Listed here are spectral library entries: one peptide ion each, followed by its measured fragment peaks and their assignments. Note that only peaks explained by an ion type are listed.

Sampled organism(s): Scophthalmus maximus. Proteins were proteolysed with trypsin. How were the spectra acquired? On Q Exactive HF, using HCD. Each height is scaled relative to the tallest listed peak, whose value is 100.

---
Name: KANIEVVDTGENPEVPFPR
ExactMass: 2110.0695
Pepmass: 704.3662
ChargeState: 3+
Mz: [120.081, 159.077, 175.120, 187.072, 199.108, 215.104, 227.103, 258.652, 272.172, 301.115, 326.173, 412.228, 421.232, 516.293, 556.308, 599.969, 615.362, 655.380, 684.340, 726.404, 744.410, 754.449, 841.457, 869.478, 899.455, 899.955, 955.502, 970.531, 1027.538, 1138.569, 1156.585, 1253.611, 1270.642]
intensity: [17, 8, 10, 12, 8, 6, 27, 12, 8, 6, 12, 8, 49, 100, 9, 14, 40, 25, 6, 7, 17, 25, 96, 21, 10, 12, 19, 12, 18, 8, 25, 9, 25]
annotation: ["immonium F", "internal TG", "y1", "internal GE", "internal PE-CO", "internal VD", "internal PE", "y4++", "y2", "internal GEN", "internal PEV", "y7-H2O++", "y7++", "y4", "b5", "y16+++", "y5", "b6", "b13++", "y6-H2O", "y6", "b7", "y7", "b8", "y16++", "y16++ M+1", "y8", "b9", "b10", "b11-H2O", "b11", "b12-NH3", "b12"]
Reliability: high, 99%

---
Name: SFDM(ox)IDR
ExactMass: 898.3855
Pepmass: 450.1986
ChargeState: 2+
Mz: [120.081, 175.119, 207.113, 235.108, 290.147, 403.230, 406.687, 486.267, 550.263, 601.295, 665.292]
intensity: [43, 27, 100, 14, 6, 10, 5, 8, 11, 55, 49]
annotation: ["immonium F", "y1", "a2", "b2", "y2", "y3", "y6++", "y4-CH4SO", "y4", "y5-CH4SO", "y5"]
Reliability: high, 99%

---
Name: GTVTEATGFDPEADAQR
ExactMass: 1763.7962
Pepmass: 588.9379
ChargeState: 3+
Mz: [120.081, 131.081, 159.077, 175.119, 240.135, 284.123, 302.134, 320.124, 374.213, 384.683, 393.691, 421.169, 489.243, 541.260, 560.279, 642.310, 660.330, 689.321, 786.373, 901.396, 1206.530]
intensity: [39, 14, 13, 33, 17, 13, 13, 7, 21, 10, 96, 12, 25, 11, 58, 9, 16, 36, 100, 20, 7]
annotation: ["immonium F", "a2", "b2", "y1", "b3-H2O", "internal TEA-H2O", "internal TEA", "internal GFD", "y3", "y7-H2O++", "y7++", "internal TGFD", "y4", "b6-H2O", "y5", "b7-H2O", "b7", "y6", "y7", "y8", "y11"]
Reliability: high, 99%

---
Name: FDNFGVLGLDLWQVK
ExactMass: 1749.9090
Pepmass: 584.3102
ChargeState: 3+
Mz: [120.081, 129.102, 130.087, 147.113, 159.092, 246.182, 286.141, 356.232, 374.243, 377.141, 399.223, 560.322, 581.240, 652.306, 663.276, 673.407, 680.307, 788.428, 833.384, 850.412, 901.501, 958.535]
intensity: [65, 20, 13, 22, 31, 23, 14, 12, 12, 15, 14, 60, 12, 13, 32, 48, 29, 100, 22, 12, 16, 68]
annotation: ["immonium F", "y1-H2O", "y1-NH3", "y1", "immonium W", "y2", "internal GLD", "y3-H2O", "y3", "b3", "internal LGLD", "y4", "b5", "a6", "b6-NH3", "y5", "b6", "y6", "b8-NH3", "b8", "y7", "y8"]
Reliability: high, 99%

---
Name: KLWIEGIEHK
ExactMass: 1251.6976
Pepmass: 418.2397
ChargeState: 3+
Mz: [110.071, 129.102, 130.087, 147.113, 159.093, 284.172, 292.163, 347.680, 395.208, 411.241, 413.211, 428.266, 541.349, 583.321, 694.355, 712.361]
intensity: [100, 49, 12, 22, 24, 29, 14, 19, 18, 11, 19, 27, 35, 65, 25, 29]
annotation: ["immonium H", "y1-H2O", "y1-NH3", "y1", "immonium W", "y2", "y5++", "y6-H2O++", "y3-H2O", "b3-NH3", "y3", "b3", "b4", "y5", "y6-H2O", "y6"]
Reliability: high, 99%